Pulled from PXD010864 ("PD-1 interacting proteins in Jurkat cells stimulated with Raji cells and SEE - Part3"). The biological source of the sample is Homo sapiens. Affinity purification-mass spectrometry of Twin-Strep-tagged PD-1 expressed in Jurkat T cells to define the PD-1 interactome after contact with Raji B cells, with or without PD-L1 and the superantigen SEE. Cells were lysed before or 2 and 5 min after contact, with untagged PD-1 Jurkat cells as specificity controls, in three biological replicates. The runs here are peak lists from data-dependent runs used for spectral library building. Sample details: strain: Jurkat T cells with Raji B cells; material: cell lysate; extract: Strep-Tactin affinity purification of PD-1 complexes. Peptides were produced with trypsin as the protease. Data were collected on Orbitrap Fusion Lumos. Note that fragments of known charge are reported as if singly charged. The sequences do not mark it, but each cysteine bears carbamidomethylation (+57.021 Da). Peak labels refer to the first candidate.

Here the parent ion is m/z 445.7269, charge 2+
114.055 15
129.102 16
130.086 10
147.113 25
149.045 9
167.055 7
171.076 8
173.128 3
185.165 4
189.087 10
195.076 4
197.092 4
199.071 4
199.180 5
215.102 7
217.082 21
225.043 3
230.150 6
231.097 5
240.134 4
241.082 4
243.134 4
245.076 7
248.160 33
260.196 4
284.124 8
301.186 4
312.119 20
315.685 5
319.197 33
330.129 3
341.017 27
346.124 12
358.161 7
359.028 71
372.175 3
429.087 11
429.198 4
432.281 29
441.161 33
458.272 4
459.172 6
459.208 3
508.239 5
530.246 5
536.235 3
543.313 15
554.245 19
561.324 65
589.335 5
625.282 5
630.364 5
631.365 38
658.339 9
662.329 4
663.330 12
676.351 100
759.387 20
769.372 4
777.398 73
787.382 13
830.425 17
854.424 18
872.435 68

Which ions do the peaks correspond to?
[(147.11, "y_1"), (248.16, "y_2"), (319.20, "y_3"), (432.28, "y_4"), (561.32, "y_5"), (676.35, "y_6"), (777.40, "y_7"), (114.06, "b_1"), (215.10, "b_2"), (330.13, "b_3"), (459.17, "b_4"), (129.10, "y_1-H2O"), (130.09, "y_1-NH3"), (230.15, "y_2-H2O"), (301.19, "y_3-H2O"), (543.31, "y_5-H2O"), (658.34, "y_6-H2O"), (759.39, "y_7-H2O"), (197.09, "b_2-H2O"), (312.12, "b_3-H2O"), (441.16, "b_4-H2O"), (554.25, "b_5-H2O"), (625.28, "b_6-H2O"), (189.09, "int TD-CO"), (199.07, "int TD-H2O"), (217.08, "int TD"), (243.13, "int EL"), (245.08, "int DE"), (346.12, "int TDE"), (358.16, "int DEL"), (429.20, "int DELA"), (459.21, "int TDEL")]

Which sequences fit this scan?
[+42.0106]-ATDELATK
Confidence in the match: 0.99
Other candidates: none close

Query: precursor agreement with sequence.
Compared with the calculated m/z (445.7269), the error amounts to 0.0 ppm.